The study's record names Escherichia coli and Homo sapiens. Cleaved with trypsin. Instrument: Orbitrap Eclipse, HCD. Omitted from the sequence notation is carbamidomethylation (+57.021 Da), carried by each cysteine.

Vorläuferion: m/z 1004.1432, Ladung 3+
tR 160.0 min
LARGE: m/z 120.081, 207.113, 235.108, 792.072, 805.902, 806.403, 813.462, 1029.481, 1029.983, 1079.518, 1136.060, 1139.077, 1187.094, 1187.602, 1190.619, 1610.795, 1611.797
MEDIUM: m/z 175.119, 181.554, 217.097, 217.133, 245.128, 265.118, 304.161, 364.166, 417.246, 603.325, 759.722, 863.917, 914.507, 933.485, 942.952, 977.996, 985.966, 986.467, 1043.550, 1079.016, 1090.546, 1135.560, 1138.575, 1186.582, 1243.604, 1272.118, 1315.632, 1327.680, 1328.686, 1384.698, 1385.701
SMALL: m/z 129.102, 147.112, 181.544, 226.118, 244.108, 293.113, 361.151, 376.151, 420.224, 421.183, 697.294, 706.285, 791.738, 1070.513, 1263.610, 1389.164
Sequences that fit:
1) FSFSGNTLVSSSADPEGHFETPIWIER, 99%
Mods: none | Monoisotopic mass: 3009.4145 Da | Intensity explained: 56% | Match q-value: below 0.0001 | Protein match: Neutral alpha-glucosidase AB (GANAB, Q14697) | Residues the ladder does not order: F1-S2, F3-T7, S11-D14, P15-E16, P22-I23
Ions assigned: [(175.119, "y1+"), (304.161, "y2+"), (417.246, "y3+"), (603.325, "y4+"), (813.462, "y6+"), (914.507, "y7+"), (1043.550, "y8+"), (1190.619, "y9+"), (1327.680, "y10+"), (1384.698, "y11+"), (1610.795, "y13+"), (805.902, "y13++"), (985.966, "y17++"), (1029.481, "y18++"), (1079.016, "y19++"), (1135.560, "y20++"), (235.108, "b2+"), (1070.513, "y19-NH3++"), (217.097, "b2-H2O+"), (364.166, "b3-H2O+"), (207.113, "a2+"), (421.183, "internal-PEGH"), (697.294, "internal-PEGHFE"), (120.081, "F immonium"), (806.403, "y13++ isotope"), (986.467, "y17++ isotope"), (1136.060, "y20++ isotope"), (1328.686, "y10+ isotope"), (1385.701, "y11+ isotope"), (1611.797, "y13+ isotope")]